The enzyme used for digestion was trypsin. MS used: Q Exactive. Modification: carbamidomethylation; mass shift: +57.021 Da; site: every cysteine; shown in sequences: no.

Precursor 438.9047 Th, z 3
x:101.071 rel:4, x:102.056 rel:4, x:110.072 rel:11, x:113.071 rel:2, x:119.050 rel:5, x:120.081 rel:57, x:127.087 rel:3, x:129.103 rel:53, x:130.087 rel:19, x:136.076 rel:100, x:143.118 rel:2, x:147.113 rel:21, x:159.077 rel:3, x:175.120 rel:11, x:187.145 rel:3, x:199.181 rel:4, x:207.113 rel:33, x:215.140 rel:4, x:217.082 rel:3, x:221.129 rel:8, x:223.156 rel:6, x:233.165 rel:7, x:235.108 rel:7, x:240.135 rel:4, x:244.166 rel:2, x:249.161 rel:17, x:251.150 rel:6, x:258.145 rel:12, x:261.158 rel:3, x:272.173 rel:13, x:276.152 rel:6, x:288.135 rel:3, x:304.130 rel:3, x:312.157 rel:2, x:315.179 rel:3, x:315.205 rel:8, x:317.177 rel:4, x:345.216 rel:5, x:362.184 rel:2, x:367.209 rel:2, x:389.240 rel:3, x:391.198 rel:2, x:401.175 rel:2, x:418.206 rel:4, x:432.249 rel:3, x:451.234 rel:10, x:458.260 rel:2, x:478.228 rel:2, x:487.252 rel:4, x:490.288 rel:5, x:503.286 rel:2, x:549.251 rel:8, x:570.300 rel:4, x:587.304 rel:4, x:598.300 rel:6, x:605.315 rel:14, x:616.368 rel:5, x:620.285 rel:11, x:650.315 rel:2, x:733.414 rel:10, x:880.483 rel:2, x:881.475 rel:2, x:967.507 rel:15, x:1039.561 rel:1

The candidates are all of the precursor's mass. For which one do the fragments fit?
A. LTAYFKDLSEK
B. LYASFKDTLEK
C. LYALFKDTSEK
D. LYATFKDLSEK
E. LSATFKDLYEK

B, i.e. LYASFKDTLEK. b and y ions matched in the spectrum: 4 for A, 10 for B, 4 for C, 4 for D and 3 for E.

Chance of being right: 99%
Fragment ions:
- 102.056: imm(E)
- 120.081: imm(F)
- 129.103: y1-18
- 130.087: y1-17
- 136.076: imm(Y)
- 147.113: y1
- 159.077: int AS
- 187.145: int TL-28
- 207.113: int YA-28
- 215.140: int TL
- 217.082: int DT
- 235.108: int YA
- 249.161: a2
- 258.145: y2-18
- 276.152: y2
- 367.209: y6^2
- 389.240: y3
- 391.198: int FKD
- 458.260: int KDTL
- 478.228: int SFKD
- 490.288: y4
- 587.304: y5-18
- 605.315: y5
- 733.414: y6
- 880.483: y7
- 967.507: y8
- 1039.561: b9
Probably co-isolated: HIEAFVAMQDR (3+), giving y1 175.120, b2 251.150, y3 418.206, b4 451.234, b5 598.300, y5 620.285